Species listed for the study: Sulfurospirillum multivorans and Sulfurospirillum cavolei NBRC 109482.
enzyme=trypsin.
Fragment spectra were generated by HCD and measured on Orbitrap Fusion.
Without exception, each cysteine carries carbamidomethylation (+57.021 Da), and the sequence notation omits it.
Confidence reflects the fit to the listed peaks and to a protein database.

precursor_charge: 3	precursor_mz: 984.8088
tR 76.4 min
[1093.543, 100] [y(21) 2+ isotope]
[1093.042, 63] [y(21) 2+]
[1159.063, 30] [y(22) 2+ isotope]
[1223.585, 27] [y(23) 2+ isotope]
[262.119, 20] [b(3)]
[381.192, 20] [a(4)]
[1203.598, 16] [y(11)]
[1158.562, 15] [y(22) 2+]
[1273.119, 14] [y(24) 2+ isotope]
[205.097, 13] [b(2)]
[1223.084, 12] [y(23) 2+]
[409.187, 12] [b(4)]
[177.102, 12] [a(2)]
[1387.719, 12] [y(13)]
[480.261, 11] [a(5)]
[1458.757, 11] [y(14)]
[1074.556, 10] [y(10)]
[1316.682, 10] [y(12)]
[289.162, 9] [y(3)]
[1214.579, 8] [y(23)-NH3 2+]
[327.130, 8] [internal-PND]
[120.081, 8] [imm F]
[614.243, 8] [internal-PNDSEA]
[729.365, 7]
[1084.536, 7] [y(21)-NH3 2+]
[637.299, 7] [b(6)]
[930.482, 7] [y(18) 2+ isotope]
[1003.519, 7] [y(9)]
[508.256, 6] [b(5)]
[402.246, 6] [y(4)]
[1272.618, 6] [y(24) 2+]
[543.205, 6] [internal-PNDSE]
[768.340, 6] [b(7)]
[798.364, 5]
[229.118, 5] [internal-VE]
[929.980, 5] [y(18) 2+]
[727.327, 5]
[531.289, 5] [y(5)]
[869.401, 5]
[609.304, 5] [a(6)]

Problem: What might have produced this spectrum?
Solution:
1. GFGFVEMPNDSEALAAIEATNEKEIGGR, probability 99%